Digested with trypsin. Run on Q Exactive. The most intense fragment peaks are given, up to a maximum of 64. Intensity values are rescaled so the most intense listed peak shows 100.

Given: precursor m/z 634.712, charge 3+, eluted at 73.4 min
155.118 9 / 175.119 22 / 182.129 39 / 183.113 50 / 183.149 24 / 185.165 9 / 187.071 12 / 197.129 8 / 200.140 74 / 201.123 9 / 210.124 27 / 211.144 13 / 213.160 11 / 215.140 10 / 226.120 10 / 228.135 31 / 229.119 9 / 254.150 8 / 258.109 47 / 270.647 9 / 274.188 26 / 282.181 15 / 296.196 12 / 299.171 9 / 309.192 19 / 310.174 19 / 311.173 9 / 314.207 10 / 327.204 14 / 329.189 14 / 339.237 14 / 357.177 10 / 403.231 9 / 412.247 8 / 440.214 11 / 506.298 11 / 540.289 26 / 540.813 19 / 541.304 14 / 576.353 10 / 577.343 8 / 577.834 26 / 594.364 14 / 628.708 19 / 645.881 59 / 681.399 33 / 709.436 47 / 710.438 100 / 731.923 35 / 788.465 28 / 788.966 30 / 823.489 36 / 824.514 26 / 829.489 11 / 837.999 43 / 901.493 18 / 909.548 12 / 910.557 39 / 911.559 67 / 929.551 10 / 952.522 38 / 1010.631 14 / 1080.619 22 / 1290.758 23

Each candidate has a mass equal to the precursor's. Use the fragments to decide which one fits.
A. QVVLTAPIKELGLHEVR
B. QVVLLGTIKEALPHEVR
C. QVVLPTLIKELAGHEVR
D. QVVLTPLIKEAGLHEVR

Choice A (QVVLTAPIKELGLHEVR). Matched b and y ions: 18 for A, 11 for B, 10 for C and 11 for D.

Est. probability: 0.99
Fragment matches: y1 at 175.119 | y2 at 274.188 | y3 at 403.231 | y4 at 540.289 | y4 2+ at 270.647 | y7 at 823.489 | y7 2+ at 412.247 | y8 at 952.522 | y9 at 1080.619 | y9 2+ at 540.813 | y11 at 1290.758 | y11 2+ at 645.881 | y12 2+ at 681.399 | y13 2+ at 731.923 | y14 2+ at 788.465 | y15 2+ at 837.999 | b2 at 228.135 | b3 at 327.204 | y15-NH3 2+ at 829.489 | b2-H2O at 210.124 | b3-H2O at 309.192 | b3-NH3 at 310.174 | b6-H2O at 594.364 | a2 at 200.140 | parent-H2O 3+ at 628.708 | int(PI-CO) at 183.149 | int(VL-CO) at 185.165 | int(LT-H2O) at 197.129 | int(EV-CO) at 201.123 | int(PI) at 211.144 | int(VL) at 213.160 | int(LT) at 215.140 | int(EV) at 229.119 | int(API) at 282.181 | int(VLT-H2O) at 296.196 | int(VLT) at 314.207 | int(PIK) at 339.237 | y14 2+ M+1 at 788.966